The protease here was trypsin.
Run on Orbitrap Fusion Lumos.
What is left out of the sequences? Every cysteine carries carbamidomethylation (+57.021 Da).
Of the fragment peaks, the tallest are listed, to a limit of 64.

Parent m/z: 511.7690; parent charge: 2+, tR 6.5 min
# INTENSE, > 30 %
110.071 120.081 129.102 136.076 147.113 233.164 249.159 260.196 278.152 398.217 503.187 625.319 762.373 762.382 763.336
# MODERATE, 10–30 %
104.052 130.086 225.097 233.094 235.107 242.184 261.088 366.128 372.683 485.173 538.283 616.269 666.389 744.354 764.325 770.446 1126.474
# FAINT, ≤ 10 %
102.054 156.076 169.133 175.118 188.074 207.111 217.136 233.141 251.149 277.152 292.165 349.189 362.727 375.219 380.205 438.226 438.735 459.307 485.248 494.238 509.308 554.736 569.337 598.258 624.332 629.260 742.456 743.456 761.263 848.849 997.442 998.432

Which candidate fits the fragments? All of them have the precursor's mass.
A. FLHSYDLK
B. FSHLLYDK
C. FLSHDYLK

Option A.

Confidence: firm, 99%
What each peak is:
- 110.071: immonium H
- 120.081: immonium F
- 129.102: y1-18
- 130.086: y1-17
- 136.076: immonium Y
- 147.113: y1
- 225.097: int. HS
- 233.164: a2
- 242.184: y2-18
- 251.149: int. LH
- 260.196: y2
- 366.128: int. SYD
- 372.683: y6-18^2
- 375.219: y3
- 380.205: b3-18
- 398.217: b3
- 438.226: y7^2
- 485.248: b4
- 503.187: int. HSYD
- 538.283: y4
- 625.319: y5
- 744.354: y6-18
- 762.382: y6
- 763.336: b6